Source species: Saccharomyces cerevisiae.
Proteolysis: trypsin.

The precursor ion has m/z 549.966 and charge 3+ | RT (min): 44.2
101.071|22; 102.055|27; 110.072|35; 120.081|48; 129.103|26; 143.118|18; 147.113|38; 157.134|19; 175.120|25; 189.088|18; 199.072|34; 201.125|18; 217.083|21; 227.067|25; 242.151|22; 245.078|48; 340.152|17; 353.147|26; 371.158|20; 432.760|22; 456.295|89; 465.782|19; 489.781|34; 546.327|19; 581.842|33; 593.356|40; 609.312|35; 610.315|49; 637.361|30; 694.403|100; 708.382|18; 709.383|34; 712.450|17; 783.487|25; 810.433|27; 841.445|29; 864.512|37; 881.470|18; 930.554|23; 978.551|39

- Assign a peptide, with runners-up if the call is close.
  EDLQALNGITHPAIR [near certain, 99%]

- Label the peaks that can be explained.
  175.120	y1
456.295	y4
593.356	y5
694.403	y6
864.512	y8
432.760	y8++
978.551	y9
489.781	y9++
546.327	y10++
581.842	y11++
245.078	b2
637.361	y12-NH3++
227.067	b2-H2O
340.152	b3-H2O
102.055	a1
217.083	a2
242.151	int LQ
101.071	imm(Q)
110.072	imm(H)

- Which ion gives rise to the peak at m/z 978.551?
  You are looking at y9 at m/z 978.551, which corresponds to the last 9 residues (NGITHPAIR), charge 1+.

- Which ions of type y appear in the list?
  y1, y4, y5, y6, y8, y9, y10 and y11.

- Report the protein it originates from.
  Dephospho-CoA kinase CAB5 (CAB5, Q03941), residues 82 to 96.